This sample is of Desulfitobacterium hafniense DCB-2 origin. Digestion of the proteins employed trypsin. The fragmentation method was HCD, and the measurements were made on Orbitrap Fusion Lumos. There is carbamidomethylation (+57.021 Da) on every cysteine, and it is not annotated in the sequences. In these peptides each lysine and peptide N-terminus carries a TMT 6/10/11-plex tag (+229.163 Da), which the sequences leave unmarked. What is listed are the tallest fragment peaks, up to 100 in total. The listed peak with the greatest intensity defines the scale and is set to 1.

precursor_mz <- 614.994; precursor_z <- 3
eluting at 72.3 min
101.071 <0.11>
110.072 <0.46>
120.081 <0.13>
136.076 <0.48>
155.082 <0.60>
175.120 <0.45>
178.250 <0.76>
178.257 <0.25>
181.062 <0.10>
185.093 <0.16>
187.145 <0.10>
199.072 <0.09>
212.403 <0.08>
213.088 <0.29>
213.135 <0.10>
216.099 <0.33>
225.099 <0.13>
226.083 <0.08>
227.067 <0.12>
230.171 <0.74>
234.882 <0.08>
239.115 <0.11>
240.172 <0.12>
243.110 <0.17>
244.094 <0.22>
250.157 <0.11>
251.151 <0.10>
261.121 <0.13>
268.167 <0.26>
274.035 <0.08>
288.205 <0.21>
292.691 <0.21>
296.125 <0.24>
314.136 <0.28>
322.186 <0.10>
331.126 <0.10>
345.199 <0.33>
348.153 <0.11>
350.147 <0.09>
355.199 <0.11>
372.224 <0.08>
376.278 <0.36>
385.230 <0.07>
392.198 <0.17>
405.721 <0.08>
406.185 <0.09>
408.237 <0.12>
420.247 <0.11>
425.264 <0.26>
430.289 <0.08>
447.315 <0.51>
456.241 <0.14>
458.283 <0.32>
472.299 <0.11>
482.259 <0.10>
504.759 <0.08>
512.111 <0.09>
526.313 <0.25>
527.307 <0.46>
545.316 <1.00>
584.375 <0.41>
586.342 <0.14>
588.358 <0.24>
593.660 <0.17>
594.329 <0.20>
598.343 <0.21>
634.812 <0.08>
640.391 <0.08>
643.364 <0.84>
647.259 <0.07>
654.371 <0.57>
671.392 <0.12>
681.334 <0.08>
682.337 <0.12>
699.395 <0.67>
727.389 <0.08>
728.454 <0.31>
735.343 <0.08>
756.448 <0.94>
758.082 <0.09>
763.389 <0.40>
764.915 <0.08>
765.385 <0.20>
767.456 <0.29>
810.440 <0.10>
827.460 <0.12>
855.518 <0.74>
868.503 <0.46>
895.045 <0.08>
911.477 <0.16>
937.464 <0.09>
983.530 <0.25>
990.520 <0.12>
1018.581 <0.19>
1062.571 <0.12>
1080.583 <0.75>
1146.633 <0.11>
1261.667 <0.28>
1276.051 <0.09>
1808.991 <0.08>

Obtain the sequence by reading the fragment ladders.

At charge 3+, a precursor m/z of 614.994 gives a neutral mass of 1841.960 Da.

From the C-terminus, the y series, with water plus one proton (19.018) as its origin:
y1 175.120: +156.102 = R
y2 288.205: +113.085 = L/I
y3 425.264: +137.059 = H
y4 526.313: +101.049 = T
y5 654.371: +128.058 = Q
y6 767.456: +113.085 = L/I
y7 868.503: +101.047 = T
y8 983.530: +115.027 = D
y9 1080.583: +97.053 = P
Final y -> MH+: 762.38 = a gap, left open

b-ion series, N-terminus onward, starting at 1.007 (a proton):
b1 345.199: +344.192 = D with the terminal +229.16
b2 458.283: +113.084 = L/I
b3 545.316: +87.033 = S
b5 763.389: +218.073 = a gap that may be A + M(+15.99), or M + S (this step gives no order)

Together the steps give DLS[218.073 Da]PDTLQTHLR, with each open stretch written as its mass. L is written for L/I.

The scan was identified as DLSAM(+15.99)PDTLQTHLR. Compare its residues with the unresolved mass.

218.073 = AM(+15.99) (calculated 218.073)
The peptide's calculated mass is 1841.951 Da.

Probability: 0.99
Ions assigned: b3 at 545.316, y9 at 1080.583, tag ion at 230.171, b5-CH4SO at 699.395, y5 at 654.371, b3-H2O at 527.307, immonium H at 110.072, y7 at 868.503, y1 at 175.120, b5 at 763.389, b1 at 345.199, b2 at 458.283, y6 at 767.456, internal-PDT at 314.136, y3 at 425.264, y4 at 526.313, y8 at 983.530, internal-PDT-H2O at 296.125, y2 at 288.205, b4-H2O at 598.343, parent-CH4SO 3+ at 593.660, b7-CH4SO at 911.477, y9-H2O at 1062.571, y3-NH3 at 408.237, immonium Q at 101.071, y3 2+ at 213.135, a2 at 430.289